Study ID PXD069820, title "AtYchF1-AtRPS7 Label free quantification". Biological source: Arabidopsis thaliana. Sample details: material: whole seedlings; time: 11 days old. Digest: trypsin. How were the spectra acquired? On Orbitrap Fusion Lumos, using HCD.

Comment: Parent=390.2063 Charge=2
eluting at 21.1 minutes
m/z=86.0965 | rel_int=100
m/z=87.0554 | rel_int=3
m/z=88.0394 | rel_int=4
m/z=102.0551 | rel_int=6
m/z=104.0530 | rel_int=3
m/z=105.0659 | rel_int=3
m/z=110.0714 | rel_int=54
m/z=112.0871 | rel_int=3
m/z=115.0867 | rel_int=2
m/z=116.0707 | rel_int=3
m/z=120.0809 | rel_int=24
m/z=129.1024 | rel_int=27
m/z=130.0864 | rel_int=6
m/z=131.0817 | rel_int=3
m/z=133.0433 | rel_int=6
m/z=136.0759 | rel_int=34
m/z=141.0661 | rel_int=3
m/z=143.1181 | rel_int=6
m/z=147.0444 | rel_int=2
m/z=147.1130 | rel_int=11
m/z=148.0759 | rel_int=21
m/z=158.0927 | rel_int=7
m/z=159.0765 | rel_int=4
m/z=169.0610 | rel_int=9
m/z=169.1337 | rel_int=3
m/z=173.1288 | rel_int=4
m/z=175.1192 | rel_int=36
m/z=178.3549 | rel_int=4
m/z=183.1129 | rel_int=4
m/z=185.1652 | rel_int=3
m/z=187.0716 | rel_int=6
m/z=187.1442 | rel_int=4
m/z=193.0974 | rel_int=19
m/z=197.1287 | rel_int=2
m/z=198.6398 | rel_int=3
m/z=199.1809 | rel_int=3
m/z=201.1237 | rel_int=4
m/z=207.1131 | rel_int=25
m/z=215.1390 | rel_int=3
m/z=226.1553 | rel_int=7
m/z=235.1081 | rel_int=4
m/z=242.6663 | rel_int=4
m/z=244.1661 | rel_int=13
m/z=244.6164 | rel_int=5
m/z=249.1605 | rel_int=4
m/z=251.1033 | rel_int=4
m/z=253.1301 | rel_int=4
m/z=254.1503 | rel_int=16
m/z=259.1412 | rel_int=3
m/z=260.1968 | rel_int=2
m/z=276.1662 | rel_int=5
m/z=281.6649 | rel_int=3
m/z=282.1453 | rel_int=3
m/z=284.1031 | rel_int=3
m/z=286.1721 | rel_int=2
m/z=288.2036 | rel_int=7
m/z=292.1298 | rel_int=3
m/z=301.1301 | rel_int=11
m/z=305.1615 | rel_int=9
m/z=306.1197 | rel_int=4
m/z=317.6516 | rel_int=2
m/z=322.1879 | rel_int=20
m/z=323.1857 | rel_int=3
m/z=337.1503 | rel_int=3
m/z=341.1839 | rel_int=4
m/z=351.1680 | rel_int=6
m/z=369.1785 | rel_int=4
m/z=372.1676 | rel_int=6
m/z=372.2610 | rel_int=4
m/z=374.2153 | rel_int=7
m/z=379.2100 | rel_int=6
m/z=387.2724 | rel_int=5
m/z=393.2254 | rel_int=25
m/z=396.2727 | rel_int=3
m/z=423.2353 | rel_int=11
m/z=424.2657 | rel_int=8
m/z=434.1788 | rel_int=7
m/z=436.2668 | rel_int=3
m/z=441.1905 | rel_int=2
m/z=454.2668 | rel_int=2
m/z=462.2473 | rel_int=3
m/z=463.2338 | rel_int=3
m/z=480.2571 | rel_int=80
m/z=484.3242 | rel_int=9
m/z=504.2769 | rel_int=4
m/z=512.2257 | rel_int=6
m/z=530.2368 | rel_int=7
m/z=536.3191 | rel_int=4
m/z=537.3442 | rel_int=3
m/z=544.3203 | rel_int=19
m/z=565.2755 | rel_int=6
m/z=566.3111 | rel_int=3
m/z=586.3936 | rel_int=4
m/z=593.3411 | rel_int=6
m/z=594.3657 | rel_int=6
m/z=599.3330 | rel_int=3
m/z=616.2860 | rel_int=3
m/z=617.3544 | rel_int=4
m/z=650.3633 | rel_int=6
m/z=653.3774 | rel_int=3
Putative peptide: EGISAFR
Chance of being right: 99%
Monoisotopic mass: 778.3974 Da
Precursor mass error: +0.9 ppm
Bond coverage: 6 of 6
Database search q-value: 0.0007
Peak identities:
mz,ion
86.0965,Imm-L/I
102.0551,a1
112.0871,Imm-R-NH3
120.0809,Imm-F
158.0927,y1-NH3
159.0765,a2
169.0610,b2-H2O
175.1192,y1
187.0716,b2
282.1453,b3-H2O
305.1615,y2-NH3
322.1879,y2
369.1785,b4-H2O
393.2254,y3
462.2473,y4-H2O
463.2338,y4-NH3
480.2571,y4
593.3411,y5
650.3633,y6